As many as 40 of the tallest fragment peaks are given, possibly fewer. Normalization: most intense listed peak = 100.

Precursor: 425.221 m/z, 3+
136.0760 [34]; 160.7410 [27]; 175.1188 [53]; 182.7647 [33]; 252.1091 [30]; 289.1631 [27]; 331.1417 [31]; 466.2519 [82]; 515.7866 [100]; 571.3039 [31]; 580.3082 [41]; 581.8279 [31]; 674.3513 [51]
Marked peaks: 175.1188 [y(1)] | 674.3513 [y(6)] | 466.2519 [y(8)^2] | 515.7866 [y(9)^2] | 580.3082 [y(10)^2] | 571.3039 [y(10)-H2O^2]
Peptide candidates:
1. GGEVTRPSEVSR | 85%
2. none of these | 15%
Monoisotopic mass: 1272.6422 Da | Intensity explained: 63% | Backbone bonds with an ion: 5 of 11 | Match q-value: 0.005 | From protein: Sorting nexin-15 (Snx15, Q91WE1) | Position in protein: 125-136 | Measured neutral mass: 1272.641 Da

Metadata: The sample was taken from Mus musculus. The peptides result from digestion with trypsin. The mass spectrometer used was Orbitrap Exploris 480, with HCD as the fragmentation method.